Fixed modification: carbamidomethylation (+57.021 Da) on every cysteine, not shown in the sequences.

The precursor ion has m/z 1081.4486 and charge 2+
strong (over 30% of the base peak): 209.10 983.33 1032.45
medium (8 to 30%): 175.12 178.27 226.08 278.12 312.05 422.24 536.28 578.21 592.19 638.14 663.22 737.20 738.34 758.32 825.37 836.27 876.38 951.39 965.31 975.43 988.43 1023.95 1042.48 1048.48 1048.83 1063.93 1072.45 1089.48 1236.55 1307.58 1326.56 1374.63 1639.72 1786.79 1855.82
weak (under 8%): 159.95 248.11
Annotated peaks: 422.24 y3 +FQK; 536.28 y4 +N; 738.34 y6 +SD; 825.37 y7 +S; 988.43 y8 +Y; 1089.48 y9 +T; 1236.55 y10 +F; 1307.58 y11 +A; 1639.72 y15; 1786.79 y16 +F; 209.10 b2 +HA; 1855.82 y17-H3PO4; 278.12 b3-H3PO4; 592.19 b5-H2O; 663.22 b6-H2O; 975.43 b10-H3PO4; 1326.56 b13-H3PO4; 1032.45 prec-H3PO4²⁺; 1072.45 prec-H2O²⁺
Best candidate: HAS[+79.9663]FSASSAFTYSSDNFQK
Confidence in the match: highly likely, 95%
Elemental formula: C92H129N24O35P; Calculated monoisotopic mass: 2160.8790 Da; Explained intensity: 55%; Residues the ladder does not order: H1-A2, S5-S8, S14-D15, F17-K19

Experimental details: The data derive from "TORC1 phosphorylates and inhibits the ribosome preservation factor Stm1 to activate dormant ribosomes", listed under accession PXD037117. Organisms in this study: Saccharomyces cerevisiae and Homo sapiens. Sample details: extract: phosphopeptides (Fe(III)-IMAC enrichment). Tandem mass spectra were obtained on Orbitrap Fusion Lumos.